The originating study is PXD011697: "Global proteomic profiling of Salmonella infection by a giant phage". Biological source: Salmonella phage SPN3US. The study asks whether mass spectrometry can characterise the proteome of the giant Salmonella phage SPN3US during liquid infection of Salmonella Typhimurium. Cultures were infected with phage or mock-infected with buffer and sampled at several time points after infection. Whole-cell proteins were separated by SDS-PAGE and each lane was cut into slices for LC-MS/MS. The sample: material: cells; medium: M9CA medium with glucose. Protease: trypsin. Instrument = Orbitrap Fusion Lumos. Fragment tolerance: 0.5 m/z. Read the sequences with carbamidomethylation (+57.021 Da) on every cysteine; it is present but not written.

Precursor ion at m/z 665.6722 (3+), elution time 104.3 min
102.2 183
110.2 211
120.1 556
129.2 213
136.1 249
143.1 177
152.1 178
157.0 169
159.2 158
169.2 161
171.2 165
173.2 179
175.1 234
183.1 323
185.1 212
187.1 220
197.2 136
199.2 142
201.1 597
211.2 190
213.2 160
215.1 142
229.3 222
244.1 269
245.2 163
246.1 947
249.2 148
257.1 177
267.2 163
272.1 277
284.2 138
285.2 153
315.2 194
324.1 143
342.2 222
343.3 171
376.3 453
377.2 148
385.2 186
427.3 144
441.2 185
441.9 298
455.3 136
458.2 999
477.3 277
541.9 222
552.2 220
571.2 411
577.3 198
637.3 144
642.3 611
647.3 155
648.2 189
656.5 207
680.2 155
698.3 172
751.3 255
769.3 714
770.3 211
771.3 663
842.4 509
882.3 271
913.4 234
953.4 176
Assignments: 157.0 [y1-H2O]; 175.1 [y1]; 246.1 [y2]; 257.1 [a2]; 324.1 [b3-H2O]; 342.2 [b3]; 441.2 [y4-NH3]; 455.3 [b4]; 458.2 [y4]; 477.3 [b9 2+]; 541.9 [b10 2+]; 552.2 [b5-H2O]; 571.2 [y5]; 577.3 [b11 2+]; 642.3 [y6]; 680.2 [b6-H2O]; 698.3 [b6]; 751.3 [b7-H2O]; 769.3 [b7 or b15 2+]; 771.3 [y7]; 842.4 [y8]; 882.3 [b8]; 913.4 [y9]; 953.4 [b9]
Peptide candidates:
- (+42.01)-ELGLDQAIAEAAEAIPDAR (confidence 0.70)
- anything else (confidence 0.30)
Observed mass: 1993.995 Da